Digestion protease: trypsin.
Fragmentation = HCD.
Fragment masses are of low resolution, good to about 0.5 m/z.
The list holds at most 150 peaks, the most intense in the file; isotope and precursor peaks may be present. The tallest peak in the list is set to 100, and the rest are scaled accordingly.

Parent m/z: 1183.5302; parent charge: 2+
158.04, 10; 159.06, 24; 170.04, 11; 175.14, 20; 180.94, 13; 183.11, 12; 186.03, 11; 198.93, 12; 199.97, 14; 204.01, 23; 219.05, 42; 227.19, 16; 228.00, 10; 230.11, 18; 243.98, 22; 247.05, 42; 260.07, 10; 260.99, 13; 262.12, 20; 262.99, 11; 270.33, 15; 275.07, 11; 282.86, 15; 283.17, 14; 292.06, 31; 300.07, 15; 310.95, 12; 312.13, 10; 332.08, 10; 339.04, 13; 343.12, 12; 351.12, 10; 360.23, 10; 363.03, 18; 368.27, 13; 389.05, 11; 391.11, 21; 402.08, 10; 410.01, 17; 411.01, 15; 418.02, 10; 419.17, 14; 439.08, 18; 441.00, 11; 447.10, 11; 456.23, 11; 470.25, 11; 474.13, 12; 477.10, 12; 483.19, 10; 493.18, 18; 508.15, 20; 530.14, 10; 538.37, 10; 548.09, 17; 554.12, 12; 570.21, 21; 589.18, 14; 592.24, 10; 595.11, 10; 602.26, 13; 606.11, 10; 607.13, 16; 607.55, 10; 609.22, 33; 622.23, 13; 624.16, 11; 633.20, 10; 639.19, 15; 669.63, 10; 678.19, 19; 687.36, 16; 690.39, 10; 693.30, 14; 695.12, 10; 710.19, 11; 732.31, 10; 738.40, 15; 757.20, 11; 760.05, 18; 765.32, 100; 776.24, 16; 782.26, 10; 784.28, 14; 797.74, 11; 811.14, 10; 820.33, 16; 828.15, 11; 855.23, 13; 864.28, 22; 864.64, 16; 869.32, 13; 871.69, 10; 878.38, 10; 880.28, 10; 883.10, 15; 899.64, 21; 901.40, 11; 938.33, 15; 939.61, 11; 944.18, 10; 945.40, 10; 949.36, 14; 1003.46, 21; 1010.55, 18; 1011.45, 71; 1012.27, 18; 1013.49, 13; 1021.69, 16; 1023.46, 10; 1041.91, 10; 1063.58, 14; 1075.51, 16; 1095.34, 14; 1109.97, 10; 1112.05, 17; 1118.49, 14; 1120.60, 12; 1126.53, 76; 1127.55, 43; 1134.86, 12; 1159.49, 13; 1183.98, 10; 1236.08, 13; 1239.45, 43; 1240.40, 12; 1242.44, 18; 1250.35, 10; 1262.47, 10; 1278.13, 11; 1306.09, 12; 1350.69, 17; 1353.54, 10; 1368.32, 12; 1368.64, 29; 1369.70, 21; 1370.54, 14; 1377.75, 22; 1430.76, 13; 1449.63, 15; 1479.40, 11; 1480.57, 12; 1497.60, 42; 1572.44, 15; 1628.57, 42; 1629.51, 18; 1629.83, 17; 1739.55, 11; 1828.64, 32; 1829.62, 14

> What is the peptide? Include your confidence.
VFYQAEMEELDFVSASEESR
Est. probability: 0.99

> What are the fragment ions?
y1-NH3 158.04, y1 175.14, a2 219.05, b2 247.05, y2 262.12, y3 391.11, b3 410.01, b4 538.37, b5-NH3 592.24, y5 607.13, b5 609.22, y6 678.19, a6 710.19, b6 738.40, y7 765.32, y8 864.28, b7 869.32, y9 1011.45, y9 isotope 1012.27, y10 1126.53, y11 1239.45, y12 1368.64, y12 isotope 1369.70, y13 1497.60, y14 1628.57, y14 isotope 1629.51, y16 1828.64, y16 isotope 1829.62

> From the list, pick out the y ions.
y1, y2, y3, y5, y6, y7, y8, y9, y10, y11, y12, y13, y14 and y16.